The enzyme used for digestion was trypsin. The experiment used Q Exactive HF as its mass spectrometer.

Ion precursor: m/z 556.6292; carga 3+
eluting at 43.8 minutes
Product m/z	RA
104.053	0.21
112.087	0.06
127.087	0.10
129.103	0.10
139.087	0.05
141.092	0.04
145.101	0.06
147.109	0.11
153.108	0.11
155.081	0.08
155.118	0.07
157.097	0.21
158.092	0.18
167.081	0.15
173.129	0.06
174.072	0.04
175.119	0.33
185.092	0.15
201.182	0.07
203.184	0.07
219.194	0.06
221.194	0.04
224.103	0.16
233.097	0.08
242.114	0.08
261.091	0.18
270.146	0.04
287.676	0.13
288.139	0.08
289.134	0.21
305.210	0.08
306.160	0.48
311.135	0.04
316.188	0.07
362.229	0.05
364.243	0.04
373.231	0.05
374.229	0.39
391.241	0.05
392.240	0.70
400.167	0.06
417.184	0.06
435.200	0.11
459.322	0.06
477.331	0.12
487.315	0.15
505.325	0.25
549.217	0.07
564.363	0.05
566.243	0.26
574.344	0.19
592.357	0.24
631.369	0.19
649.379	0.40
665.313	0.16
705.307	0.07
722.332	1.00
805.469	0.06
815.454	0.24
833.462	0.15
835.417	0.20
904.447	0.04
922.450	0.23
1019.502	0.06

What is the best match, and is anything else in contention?
(itraq8)-SISGPSIGVMEMR, 0.99

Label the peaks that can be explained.
104.053: imm. M
112.087: imm. R-17
127.087: internal GP-28
129.103: internal GV-28
155.081: internal GP
157.097: internal GV
158.092: y1-17
167.081: internal PS-18
175.119: y1
185.092: internal PS
224.103: internal SGP-18
233.097: internal ME-28
242.114: internal SGP
261.091: internal ME
288.139: internal GVM
289.134: y2-17
305.210: intact tag
306.160: y2
364.243: a1
392.240: b1
417.184: y3-18
435.200: y3
477.331: a2
487.315: b2-18
505.325: b2
549.217: y4-17
564.363: a3
566.243: y4
574.344: b3-18
592.357: b3
631.369: b4-18
649.379: b4
665.313: y5
705.307: y6-17
722.332: y6
805.469: a6
815.454: b6-18
833.462: b6
835.417: y7
904.447: y8-18
922.450: y8
1019.502: y9